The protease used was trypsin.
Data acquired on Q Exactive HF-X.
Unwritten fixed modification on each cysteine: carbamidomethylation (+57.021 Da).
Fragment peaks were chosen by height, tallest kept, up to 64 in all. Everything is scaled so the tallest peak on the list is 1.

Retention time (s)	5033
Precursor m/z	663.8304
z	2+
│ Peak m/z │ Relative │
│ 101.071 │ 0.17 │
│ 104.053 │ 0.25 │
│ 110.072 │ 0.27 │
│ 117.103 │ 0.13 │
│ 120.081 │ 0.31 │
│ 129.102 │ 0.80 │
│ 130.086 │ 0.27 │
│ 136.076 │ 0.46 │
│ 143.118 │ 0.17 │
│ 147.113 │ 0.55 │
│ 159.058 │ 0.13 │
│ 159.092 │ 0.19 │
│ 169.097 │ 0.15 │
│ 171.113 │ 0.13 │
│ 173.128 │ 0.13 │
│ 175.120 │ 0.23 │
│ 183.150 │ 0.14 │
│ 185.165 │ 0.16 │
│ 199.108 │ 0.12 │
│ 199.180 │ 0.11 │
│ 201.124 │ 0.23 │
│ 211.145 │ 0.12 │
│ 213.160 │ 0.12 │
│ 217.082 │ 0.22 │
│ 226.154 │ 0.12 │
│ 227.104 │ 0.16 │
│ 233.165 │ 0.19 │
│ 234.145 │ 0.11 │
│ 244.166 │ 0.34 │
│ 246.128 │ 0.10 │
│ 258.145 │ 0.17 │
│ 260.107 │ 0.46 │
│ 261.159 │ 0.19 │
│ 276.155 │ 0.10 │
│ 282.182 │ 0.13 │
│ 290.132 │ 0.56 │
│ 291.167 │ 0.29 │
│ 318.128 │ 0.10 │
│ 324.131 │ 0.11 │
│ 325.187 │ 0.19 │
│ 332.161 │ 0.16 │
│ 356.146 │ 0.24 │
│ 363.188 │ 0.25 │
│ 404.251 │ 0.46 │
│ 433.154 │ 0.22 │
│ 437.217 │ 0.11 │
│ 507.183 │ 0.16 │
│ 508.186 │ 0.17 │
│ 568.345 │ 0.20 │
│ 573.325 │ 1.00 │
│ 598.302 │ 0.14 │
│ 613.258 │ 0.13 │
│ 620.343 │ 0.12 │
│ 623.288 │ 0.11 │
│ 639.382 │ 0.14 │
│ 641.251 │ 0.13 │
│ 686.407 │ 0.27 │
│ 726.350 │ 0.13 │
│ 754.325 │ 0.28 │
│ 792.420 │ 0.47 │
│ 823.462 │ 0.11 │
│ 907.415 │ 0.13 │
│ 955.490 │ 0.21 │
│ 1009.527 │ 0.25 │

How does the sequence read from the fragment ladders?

Converting the precursor at m/z 663.8304 (2+) to neutral mass gives 1325.646 Da.

y ions read from the C-terminal end; the starting point is water plus a proton (19.018):
y1 147.113: +128.095 = K
y2 276.155: +129.042 = E
y3 363.188: +87.033 = S
y5 573.325: +210.137 = a gap (could be L/I + P, in either order)
y6 686.407: +113.082 = L/I
y7 823.462: +137.055 = H
y 1009.527: +186.065 = a gap (could be W, or A + D, or E + G, in either order)
From the last y ion up to MH+: 317.13 = a gap (could be M + W, in either order)

b ions: N-terminus first, starting mass one proton (1.007):
b2 318.128: +317.121 = a gap (could be M + W, in either order)
b3 433.154: +115.026 = D
b5 641.251: +208.097 = a gap (could be A + H, in either order)
b6 754.325: +113.074 = L/I

b 433.154 plus y 823.462 differs from the neutral mass plus two protons by 71.04 = A

The steps fix (317.121 Da)DAHL(210.137 Da)SEK, where a mass stands for residues that they leave open. Read L as L or I.

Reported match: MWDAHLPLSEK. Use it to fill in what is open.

317.121: MW, 317.120 by calculation
210.137: PL, 210.137 by calculation
Total: 1325.644 Da calculated, 1325.646 Da from the precursor.

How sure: firm
Matched peaks: 147.113 is y1; 276.155 is y2; 363.188 is y3; 573.325 is y5; 686.407 is y6; 823.462 is y7; 1009.527 is y9; 598.302 is y10^2; 318.128 is b2; 433.154 is b3; 641.251 is b5; 754.325 is b6; 129.102 is y1-H2O; 130.086 is y1-NH3; 258.145 is y2-H2O; 290.132 is a2; 613.258 is a5; 324.131 is internal DAH; 437.217 is internal DAHL; 104.053 is immonium M; 110.072 is immonium H; 159.092 is immonium W